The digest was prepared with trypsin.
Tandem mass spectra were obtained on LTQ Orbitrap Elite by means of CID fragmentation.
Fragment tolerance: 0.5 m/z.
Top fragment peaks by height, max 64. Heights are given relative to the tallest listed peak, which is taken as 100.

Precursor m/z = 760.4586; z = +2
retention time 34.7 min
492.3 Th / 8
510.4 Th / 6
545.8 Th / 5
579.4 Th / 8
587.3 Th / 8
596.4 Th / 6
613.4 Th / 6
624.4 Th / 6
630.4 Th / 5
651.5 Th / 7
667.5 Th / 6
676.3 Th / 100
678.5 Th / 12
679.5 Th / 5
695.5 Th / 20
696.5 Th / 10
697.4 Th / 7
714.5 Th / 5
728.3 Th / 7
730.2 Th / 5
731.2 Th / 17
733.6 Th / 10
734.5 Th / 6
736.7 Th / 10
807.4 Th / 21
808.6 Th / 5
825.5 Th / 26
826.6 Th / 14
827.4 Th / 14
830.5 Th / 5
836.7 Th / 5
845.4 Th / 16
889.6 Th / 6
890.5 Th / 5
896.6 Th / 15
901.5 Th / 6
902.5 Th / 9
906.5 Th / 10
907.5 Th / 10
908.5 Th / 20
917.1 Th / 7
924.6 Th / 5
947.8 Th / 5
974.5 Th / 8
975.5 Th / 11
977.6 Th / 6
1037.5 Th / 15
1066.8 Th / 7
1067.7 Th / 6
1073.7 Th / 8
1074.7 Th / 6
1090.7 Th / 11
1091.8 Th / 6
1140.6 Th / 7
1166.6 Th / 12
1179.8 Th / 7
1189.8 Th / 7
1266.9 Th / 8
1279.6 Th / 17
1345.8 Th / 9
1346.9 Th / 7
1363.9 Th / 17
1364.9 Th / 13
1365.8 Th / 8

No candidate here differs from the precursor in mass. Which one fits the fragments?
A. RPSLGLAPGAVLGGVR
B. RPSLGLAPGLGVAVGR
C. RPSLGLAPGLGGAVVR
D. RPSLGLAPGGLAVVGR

D: RPSLGLAPGGLAVVGR. Matched fragment ions of the b and y series: 12 for A, 12 for B, 11 for C and 15 for D.

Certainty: 0.99
Interpreted peaks: 624.4 b6; 667.5 a7; 678.5 b7-NH3; 679.5 b7-NH3 M+1; 695.5 b7; 696.5 b7 M+1; 825.5 y9; 826.6 y9 M+1; 889.6 b10-NH3; 896.6 y10; 906.5 b10; 1066.8 y12; 1073.7 b12-NH3; 1074.7 b12-NH3 M+1; 1090.7 b12; 1091.8 b12 M+1; 1179.8 y13; 1189.8 b13; 1266.9 y14; 1345.8 b15; 1363.9 y15; 1364.9 y15 M+1